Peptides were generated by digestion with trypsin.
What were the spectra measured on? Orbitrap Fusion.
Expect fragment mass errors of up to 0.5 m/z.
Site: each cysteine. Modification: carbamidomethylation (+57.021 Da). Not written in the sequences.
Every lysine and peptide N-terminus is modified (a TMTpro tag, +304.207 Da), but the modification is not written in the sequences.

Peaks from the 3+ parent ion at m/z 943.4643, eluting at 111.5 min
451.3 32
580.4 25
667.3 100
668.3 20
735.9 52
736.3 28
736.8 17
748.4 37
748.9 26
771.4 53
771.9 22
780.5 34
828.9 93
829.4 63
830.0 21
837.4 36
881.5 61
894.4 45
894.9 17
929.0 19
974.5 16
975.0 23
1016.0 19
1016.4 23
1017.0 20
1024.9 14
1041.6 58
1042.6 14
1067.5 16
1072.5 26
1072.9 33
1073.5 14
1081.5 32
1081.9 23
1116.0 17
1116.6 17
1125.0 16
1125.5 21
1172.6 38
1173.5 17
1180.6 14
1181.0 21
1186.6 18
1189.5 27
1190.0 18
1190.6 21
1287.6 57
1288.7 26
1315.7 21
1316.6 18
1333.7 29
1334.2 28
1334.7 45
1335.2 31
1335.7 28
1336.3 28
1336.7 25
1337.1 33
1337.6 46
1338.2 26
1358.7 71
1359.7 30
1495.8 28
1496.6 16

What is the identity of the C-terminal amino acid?
Lysine, K.

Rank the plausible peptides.
AFNAETFTFHADMCTLSEK (confidence 99%)

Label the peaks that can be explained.
451.3 → y1
580.4 → y2
667.3 → y3 or b9++
735.9 → b10++
748.4 → y10++
771.4 → b11++
780.5 → y4
828.9 → b12++
837.4 → b5
881.5 → y5
894.4 → b13++
974.5 → b14++
1016.0 → b15-H2O++
1024.9 → b15++
1041.6 → y6
1042.6 → y6 13C
1067.5 → b7-H2O
1072.5 → b16-H2O++
1081.5 → b16++
1116.0 → b17-H2O++
1125.5 → b17++
1172.6 → y7
1173.5 → y7 13C
1180.6 → b18-H2O++
1186.6 → b8
1189.5 → b18++
1287.6 → y8
1288.7 → y8 13C
1315.7 → b9-H2O
1316.6 → b9-H2O 13C
1333.7 → b9
1358.7 → y9
1359.7 → y9 13C
1495.8 → y10
1496.6 → y10 13C

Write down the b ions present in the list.
b5, b8, b9, b10, b11, b12, b13, b14, b15, b16, b17 and b18.

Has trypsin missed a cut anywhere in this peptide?
None.

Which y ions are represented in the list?
y1, y2, y4, y5, y6, y7, y8, y9 and y10.

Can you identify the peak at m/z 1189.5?
The ion b18++ gives the peak at m/z 1189.5; it corresponds to the first 18 residues (AFNAETFTFHADMCTLSE), charge 2+.